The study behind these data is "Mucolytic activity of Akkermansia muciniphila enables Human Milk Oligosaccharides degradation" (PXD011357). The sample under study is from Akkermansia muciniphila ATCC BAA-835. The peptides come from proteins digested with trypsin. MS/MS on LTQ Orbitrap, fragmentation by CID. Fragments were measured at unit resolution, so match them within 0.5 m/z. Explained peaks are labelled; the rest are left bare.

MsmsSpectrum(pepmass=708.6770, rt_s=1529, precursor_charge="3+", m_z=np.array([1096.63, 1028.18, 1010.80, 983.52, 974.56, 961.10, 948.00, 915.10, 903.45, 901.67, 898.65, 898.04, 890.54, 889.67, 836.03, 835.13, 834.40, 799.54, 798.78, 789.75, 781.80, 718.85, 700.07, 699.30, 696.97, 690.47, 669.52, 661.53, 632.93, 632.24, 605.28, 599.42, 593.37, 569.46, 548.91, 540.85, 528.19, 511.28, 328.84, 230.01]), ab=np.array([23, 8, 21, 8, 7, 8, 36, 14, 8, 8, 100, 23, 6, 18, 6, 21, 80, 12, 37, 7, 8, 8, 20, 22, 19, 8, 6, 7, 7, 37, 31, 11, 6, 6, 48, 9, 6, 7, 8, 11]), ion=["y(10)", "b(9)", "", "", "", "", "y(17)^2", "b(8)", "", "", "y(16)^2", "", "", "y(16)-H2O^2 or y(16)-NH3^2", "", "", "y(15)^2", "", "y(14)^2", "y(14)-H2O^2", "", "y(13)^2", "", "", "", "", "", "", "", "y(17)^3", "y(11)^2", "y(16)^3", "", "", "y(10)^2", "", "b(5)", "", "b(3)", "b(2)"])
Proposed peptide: DNVQAC(+57.02)NILPDGTSEHVVR 0.90
Precursor mass error: +1.2 ppm | Explained intensity: 66% | Protein match: Polyphosphate kinase (ppk, B2UQN5) | Residues: 639-657 | Taxon: Akkermansia muciniphila | Measured neutral mass: 2123.009 Da | Order taken from the database: D1-N2, N7-I8, P10-R19